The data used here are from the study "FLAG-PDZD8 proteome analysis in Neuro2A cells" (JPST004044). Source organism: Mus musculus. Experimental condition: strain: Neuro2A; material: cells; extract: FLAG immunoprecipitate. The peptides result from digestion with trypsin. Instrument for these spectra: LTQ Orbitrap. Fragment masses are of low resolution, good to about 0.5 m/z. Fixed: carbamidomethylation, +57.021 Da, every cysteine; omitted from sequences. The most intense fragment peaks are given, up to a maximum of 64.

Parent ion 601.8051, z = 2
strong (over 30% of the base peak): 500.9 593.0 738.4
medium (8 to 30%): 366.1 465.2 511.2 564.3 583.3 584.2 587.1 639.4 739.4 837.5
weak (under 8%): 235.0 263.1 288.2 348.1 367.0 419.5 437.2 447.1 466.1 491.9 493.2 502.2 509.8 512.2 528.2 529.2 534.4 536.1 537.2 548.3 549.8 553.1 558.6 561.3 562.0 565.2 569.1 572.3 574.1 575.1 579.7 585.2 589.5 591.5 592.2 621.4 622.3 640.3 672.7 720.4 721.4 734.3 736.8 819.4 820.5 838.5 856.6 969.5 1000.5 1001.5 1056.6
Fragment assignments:
mz,ion
511.2,y_4
639.4,y_5 +K
738.4,y_6 +V
837.5,y_7 +V
1000.5,y_8 +Y
500.9,y_8^2
366.1,b_3 +SDY
465.2,b_4 +V
564.3,b_5 +V
969.5,b_8 +KYN
1056.6,b_9 +S
621.4,y_5-H2O
720.4,y_6-H2O
819.4,y_7-H2O
820.5,y_7-NH3
437.2,a_4
593.0,p-H2O^2
367.0,b_3 M+1
466.1,b_4 M+1
512.2,y_4 M+1
565.2,b_5 M+1
640.3,y_5 M+1
739.4,y_6 M+1
1001.5,y_8 M+1
Assignment: SDYVVKYNSK
Conf.: 0.99
Modifications: none
Formula: C54H83N13O18
Matched intensity: 70%
Bond coverage: 7 of 9
Taxon: Mus musculus
Stretches of unproven order: S1-D2, Y7-N8